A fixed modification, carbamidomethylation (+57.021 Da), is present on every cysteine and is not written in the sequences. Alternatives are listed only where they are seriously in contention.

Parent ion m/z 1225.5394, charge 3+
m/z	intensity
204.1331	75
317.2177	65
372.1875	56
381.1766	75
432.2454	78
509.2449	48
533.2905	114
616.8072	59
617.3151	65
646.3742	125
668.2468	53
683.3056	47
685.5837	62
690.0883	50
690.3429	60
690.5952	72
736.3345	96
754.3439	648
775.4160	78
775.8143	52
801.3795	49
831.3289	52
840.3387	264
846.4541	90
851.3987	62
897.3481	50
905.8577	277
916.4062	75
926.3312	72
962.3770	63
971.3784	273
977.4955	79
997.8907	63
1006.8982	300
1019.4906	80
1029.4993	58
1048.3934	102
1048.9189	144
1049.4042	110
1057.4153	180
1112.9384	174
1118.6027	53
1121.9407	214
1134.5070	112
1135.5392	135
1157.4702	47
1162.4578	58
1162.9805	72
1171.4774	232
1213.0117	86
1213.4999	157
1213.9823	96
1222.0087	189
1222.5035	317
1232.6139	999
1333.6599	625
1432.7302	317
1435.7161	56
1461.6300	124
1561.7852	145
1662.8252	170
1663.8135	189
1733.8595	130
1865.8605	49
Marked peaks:
mz,ion
1232.6139,y12
754.3439,b8
1333.6599,y13
1222.5035,b24 2+ isotope
1432.7302,y14
1006.8982,b20 2+
905.8577,b18 2+
971.3784,b19 2+
840.3387,b17 2+
1171.4774,b23 2+
1121.9407,b22 2+
1222.0087,b24 2+
1057.4153,b21 2+
1112.9384,b22-H2O 2+
1662.8252,y16
1561.7852,y15
1048.9189,b21-NH3 2+
1733.8595,y17
646.3742,y6
533.2905,y5
1134.5070,b12
736.3345,b8-H2O
846.4541,y8
1019.4906,b11
977.4955,y9
432.2454,y4
775.4160,y7
204.1331,y2
381.1766,int PPAD
317.2177,y3
997.8907,b20-H2O 2+
962.3770,b19-H2O 2+
851.3987,b9
616.8072,y12 2+
372.1875,b4
775.8143,b16 2+
831.3289,b17-H2O 2+
897.3481,b18-NH3 2+
509.2449,b5
683.3056,b7
Proposed sequence: KGADHSSAPPADGDDEEMMATEVTPSAMAELTDLGK
Assignment confidence: 99%
Precursor error: -2.9 ppm
Intensity explained: 79%
From protein: Exportin-5 (XPO5, Q9HAV4)
Location: 981-1016
Order not shown by the fragments: K1-D4, P10-A11, G13-E16, P25-A27, G35-K36

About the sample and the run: The sample derives from Homo sapiens. Recorded for this sample: extract: whole proteome; method: triplex SILAC (light/medium/heavy), basic reversed-phase fractionation, Q Exactive; silac mix: light lenalidomide 1 uM, medium lenalidomide 10 uM, heavy DMSO; fraction: 17. Digestion of the proteins employed trypsin. The method of fragmentation was HCD.